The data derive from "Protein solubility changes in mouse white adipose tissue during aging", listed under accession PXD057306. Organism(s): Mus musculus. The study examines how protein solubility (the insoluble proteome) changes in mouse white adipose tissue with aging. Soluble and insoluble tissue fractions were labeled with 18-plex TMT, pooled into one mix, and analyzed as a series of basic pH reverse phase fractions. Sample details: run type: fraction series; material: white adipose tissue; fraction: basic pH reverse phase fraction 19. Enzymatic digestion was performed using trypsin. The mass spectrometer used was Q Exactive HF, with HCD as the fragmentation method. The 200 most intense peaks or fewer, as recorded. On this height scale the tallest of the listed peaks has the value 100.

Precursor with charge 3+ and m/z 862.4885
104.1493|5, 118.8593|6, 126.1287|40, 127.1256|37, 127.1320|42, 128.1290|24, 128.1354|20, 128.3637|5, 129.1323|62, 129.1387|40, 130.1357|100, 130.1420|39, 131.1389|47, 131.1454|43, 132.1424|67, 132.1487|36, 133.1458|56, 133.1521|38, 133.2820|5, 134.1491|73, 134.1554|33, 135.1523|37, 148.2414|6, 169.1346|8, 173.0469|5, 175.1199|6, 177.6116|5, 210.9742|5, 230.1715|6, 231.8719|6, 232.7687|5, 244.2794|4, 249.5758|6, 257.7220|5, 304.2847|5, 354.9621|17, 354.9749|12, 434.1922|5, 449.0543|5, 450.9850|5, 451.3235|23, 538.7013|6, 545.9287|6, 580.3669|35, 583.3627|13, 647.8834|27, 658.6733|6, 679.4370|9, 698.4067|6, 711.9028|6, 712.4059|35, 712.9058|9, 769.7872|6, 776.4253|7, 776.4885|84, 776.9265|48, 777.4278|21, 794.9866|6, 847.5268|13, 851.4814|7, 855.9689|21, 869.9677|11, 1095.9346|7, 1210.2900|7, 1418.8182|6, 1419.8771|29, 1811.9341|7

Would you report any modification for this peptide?
Yes, namely a TMTpro tag on the N-terminus, a TMTpro tag on K1 and a TMTpro tag on K14.

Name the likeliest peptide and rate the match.
(tmtpro)-K(tmtpro)GEELEEEWAPVEK(tmtpro) [confident]

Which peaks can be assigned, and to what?
126.1287: tag reporter; 127.1256: tag reporter; 127.1320: tag reporter; 128.1290: tag reporter; 128.1354: tag reporter; 129.1323: tag reporter; 129.1387: tag reporter; 130.1357: tag reporter; 130.1420: tag reporter; 131.1389: tag reporter; 131.1454: tag reporter; 132.1424: tag reporter; 132.1487: tag reporter; 133.1458: tag reporter; 133.1521: tag reporter; 134.1491: tag reporter; 134.1554: tag reporter; 135.1523: tag reporter; 451.3235: y1; 580.3669: y2; 583.3627: b5++; 647.8834: b6++; 679.4370: y3; 712.4059: b7++; 712.9058: b7++ isotope; 776.4885: y4; 776.9265: b8++; 777.4278: b8++ isotope; 847.5268: y5; 869.9677: b9++

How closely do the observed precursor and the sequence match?
Error in ppm: +8.9 (calculated m/z 862.4808).

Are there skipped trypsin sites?
The enzyme failed to cut after K1, giving a count of 1.